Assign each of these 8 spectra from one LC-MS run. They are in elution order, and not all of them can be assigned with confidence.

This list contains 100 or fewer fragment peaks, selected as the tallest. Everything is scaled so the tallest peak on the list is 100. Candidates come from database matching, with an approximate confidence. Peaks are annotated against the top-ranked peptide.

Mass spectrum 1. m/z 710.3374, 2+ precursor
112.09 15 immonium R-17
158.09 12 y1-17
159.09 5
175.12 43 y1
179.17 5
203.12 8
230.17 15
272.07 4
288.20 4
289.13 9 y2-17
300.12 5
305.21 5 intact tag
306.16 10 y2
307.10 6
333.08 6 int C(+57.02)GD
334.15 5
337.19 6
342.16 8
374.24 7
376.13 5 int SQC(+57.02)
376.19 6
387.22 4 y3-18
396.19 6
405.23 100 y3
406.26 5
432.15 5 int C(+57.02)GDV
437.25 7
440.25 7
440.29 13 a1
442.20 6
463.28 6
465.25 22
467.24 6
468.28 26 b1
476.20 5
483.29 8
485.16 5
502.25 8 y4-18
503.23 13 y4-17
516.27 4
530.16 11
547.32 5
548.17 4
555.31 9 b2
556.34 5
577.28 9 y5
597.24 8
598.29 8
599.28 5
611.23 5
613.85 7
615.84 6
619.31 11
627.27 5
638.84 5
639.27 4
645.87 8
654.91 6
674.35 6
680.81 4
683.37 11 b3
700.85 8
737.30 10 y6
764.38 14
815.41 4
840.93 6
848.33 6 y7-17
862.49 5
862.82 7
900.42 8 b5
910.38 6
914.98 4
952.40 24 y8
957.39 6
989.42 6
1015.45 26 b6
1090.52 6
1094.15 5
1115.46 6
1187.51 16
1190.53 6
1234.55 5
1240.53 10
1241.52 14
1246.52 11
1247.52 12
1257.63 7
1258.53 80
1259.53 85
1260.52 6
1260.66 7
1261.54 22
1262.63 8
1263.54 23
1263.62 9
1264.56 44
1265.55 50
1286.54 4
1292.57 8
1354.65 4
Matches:
#1 (+304.21)-YSQC(+57.02)GDVMR (very high)

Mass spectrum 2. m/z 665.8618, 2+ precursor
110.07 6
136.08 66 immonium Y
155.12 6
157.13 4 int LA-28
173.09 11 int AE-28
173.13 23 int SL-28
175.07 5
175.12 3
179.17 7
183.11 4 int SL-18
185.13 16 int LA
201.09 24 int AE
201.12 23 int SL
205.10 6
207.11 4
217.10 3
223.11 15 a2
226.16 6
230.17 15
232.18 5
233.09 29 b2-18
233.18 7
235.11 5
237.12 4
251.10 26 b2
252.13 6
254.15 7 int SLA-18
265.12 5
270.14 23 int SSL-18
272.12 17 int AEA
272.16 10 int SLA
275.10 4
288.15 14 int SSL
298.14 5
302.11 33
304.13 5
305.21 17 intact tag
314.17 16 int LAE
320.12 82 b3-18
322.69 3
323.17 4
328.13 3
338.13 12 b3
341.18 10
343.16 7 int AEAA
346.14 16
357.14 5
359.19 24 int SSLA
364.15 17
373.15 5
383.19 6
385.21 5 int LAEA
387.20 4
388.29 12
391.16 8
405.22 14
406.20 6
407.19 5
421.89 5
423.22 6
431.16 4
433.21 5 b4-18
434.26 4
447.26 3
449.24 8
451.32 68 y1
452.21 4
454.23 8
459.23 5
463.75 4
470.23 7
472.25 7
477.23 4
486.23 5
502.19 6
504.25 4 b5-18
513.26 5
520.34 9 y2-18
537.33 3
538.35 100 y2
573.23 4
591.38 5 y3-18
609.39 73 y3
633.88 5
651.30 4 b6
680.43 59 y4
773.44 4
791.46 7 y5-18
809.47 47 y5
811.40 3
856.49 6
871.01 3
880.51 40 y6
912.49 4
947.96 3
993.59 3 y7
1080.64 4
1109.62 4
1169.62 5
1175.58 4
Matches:
#1 YSSLAEAASK(+304.21) (very high)

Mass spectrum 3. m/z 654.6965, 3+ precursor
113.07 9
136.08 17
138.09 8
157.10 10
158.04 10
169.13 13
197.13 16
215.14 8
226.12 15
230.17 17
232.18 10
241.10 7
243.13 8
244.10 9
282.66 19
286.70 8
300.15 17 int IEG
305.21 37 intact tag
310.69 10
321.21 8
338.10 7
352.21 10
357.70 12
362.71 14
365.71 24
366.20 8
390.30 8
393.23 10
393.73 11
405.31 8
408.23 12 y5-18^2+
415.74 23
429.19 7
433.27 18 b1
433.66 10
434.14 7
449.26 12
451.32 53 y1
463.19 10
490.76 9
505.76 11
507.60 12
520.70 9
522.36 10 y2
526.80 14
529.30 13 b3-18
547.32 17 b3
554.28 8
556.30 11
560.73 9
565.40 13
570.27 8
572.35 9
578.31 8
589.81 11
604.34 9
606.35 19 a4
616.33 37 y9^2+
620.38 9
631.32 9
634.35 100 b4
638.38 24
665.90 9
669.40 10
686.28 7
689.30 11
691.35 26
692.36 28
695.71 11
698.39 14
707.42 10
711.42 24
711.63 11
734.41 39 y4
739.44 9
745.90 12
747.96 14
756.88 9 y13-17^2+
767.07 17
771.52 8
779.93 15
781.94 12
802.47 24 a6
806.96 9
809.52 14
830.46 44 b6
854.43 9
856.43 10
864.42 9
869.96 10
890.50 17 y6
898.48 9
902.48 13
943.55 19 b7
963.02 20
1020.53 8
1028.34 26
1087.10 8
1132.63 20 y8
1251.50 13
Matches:
#1 (+304.21)-QGGSPVIEGVDD(-18.01)AK(+304.21) (low)
#2 (+304.21)-QGGSPVIEGVD(-18.01)DAK(+304.21) (low)
Same sequence; the site is what is uncertain.

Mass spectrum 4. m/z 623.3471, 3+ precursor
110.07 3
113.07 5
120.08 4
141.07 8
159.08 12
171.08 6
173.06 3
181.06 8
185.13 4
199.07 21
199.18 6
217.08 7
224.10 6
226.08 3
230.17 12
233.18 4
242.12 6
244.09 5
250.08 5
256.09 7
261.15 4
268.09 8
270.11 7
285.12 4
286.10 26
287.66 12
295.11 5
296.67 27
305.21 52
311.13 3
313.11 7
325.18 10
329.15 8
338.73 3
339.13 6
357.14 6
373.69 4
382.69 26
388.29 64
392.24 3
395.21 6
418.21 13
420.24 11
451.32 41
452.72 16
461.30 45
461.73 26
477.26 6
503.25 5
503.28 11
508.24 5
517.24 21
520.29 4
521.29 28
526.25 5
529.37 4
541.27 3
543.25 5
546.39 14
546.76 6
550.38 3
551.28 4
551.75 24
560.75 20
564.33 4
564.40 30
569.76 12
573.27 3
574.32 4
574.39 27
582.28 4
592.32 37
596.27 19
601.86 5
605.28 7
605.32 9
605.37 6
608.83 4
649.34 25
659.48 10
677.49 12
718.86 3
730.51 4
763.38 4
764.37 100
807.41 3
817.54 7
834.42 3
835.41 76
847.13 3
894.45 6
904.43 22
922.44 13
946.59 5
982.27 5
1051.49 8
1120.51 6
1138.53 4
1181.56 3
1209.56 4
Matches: not identified

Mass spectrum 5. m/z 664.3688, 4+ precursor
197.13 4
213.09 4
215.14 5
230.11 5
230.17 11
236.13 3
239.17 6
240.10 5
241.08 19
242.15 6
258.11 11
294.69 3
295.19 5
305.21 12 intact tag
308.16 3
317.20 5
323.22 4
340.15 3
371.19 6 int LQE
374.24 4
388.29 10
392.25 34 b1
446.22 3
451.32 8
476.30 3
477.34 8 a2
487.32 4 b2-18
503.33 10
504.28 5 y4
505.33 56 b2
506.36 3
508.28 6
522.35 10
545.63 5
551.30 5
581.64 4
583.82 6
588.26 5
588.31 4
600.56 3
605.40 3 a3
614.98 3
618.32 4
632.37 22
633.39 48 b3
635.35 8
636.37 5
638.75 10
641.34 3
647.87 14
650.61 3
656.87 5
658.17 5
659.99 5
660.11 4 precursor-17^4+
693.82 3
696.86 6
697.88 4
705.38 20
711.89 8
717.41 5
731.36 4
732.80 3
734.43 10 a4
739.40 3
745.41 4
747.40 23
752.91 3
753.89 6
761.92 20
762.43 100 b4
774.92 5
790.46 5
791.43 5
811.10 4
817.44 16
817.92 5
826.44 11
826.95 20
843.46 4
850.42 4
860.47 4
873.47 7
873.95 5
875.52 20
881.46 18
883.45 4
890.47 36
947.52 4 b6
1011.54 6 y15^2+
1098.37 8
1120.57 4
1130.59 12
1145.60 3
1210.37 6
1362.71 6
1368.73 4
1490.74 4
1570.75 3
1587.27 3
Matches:
#1 (+304.21)-SLQEANAEK(+304.21)VTQ(+0.98)EIVTER (very low)
#2 (+304.21)-SLQEAN(+0.98)AEK(+304.21)VTQEIVTER (very low)

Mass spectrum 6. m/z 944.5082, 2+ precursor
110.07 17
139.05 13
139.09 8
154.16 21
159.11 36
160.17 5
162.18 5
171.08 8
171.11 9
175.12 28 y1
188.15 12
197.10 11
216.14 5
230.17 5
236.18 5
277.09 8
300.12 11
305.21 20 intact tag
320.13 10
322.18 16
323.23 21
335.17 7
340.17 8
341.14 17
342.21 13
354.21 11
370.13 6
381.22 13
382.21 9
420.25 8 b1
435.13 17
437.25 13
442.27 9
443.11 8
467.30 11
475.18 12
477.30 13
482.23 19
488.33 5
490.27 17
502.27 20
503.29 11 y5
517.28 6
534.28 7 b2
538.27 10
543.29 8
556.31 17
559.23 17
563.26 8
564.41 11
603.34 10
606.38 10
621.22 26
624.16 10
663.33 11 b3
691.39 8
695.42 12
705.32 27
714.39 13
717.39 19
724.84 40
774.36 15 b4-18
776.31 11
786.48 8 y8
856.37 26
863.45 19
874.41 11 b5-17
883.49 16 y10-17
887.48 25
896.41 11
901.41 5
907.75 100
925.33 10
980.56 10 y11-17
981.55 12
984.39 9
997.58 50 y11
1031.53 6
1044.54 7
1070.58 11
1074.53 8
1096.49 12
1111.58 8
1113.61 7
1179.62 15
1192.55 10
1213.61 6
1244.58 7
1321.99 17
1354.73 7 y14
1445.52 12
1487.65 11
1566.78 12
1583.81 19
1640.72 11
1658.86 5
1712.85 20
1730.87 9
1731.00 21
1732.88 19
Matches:
#1 (+304.21)-DNEEVPGGGIITGIGR (moderate)

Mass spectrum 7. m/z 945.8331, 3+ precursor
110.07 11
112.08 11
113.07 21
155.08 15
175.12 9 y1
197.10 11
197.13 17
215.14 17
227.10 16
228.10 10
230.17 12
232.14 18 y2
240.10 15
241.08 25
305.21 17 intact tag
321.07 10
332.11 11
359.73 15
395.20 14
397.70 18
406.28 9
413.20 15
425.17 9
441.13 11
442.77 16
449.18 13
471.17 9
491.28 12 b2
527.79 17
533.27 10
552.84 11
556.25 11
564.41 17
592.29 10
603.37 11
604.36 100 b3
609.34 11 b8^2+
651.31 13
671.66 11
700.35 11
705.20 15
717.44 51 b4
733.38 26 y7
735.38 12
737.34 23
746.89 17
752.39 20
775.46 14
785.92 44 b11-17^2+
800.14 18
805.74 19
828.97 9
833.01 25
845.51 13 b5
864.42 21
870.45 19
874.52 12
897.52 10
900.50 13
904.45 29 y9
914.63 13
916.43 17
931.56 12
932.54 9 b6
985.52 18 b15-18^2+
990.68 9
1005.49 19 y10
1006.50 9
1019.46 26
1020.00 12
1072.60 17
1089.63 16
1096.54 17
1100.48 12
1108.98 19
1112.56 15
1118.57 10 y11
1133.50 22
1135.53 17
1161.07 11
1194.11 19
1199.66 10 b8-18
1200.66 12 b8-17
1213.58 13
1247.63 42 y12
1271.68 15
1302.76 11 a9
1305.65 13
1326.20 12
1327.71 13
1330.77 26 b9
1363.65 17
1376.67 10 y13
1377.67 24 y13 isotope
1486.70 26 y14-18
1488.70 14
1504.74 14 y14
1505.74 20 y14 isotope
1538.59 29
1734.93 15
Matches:
#1 (+304.21)-EGILQSRQ(+0.98)IQEEITGNTEALSGR with an M+1 precursor (high)

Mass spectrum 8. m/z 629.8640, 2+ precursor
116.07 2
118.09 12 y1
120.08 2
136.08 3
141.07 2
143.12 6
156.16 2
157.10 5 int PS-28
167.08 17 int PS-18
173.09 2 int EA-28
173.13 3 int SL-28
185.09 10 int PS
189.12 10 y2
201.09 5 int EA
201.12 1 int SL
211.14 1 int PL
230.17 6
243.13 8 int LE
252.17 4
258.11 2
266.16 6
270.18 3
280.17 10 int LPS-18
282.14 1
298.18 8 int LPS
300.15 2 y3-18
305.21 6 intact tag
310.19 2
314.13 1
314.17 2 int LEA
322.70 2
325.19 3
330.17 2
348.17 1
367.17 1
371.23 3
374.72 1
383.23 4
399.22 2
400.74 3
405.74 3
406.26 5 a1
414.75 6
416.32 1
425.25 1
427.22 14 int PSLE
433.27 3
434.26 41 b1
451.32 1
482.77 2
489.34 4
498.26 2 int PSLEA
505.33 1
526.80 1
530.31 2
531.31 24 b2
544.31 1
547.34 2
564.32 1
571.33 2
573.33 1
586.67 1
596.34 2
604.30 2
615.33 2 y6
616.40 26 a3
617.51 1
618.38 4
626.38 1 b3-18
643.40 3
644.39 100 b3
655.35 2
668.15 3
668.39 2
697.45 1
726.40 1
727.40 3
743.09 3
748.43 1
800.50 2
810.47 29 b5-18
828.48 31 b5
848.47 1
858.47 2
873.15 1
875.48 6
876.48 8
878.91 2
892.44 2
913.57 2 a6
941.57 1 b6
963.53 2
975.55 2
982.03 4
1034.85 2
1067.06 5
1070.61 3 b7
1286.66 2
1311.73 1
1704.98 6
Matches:
#1 (+304.21)-EPLPSLEAV (very high)

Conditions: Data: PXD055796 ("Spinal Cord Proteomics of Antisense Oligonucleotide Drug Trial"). The sample was taken from Homo sapiens. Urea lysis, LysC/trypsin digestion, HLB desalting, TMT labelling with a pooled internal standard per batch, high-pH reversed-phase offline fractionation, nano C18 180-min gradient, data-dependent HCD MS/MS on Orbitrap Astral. The sample: run type: fraction series; material: spinal cord tissue; extract: high-pH reversed-phase peptide fraction; fraction: 56. The proteins had been digested by trypsin. Instrument = Orbitrap Astral; fragmentation = HCD.